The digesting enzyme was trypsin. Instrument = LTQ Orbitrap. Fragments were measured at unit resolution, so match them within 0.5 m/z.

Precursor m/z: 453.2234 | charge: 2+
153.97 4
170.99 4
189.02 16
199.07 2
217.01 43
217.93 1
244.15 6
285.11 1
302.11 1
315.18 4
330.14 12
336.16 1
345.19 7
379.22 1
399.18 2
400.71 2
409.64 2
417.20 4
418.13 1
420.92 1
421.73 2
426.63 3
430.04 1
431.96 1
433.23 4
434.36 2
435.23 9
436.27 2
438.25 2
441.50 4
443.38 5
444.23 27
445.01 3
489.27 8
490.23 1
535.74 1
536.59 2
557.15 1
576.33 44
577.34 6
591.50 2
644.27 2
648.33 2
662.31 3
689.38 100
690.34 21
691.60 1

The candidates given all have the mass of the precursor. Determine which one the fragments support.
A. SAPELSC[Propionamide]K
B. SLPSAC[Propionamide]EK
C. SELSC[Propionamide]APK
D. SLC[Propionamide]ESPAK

Option C: SELSC[Propionamide]APK. Tally of matched b and y ions: 1 for A, 1 for B, 12 for C and 4 for D.

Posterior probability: 90%
Marked peaks:
- y_6, 689.38
- y_5, 576.33
- b_2, 217.01
- precursor-H2O²⁺, 444.23
- y_6 13C, 690.34
- a_2, 189.02
- b_3, 330.14
- y_4, 489.27
- y_6²⁺, 345.19
- y_5 13C, 577.34
- y_2, 244.15
- b_4, 417.20
- y_3, 315.18
- b_6, 662.31
- b_6-H2O, 644.27
- y_4 13C, 490.23
- b_4 13C, 418.13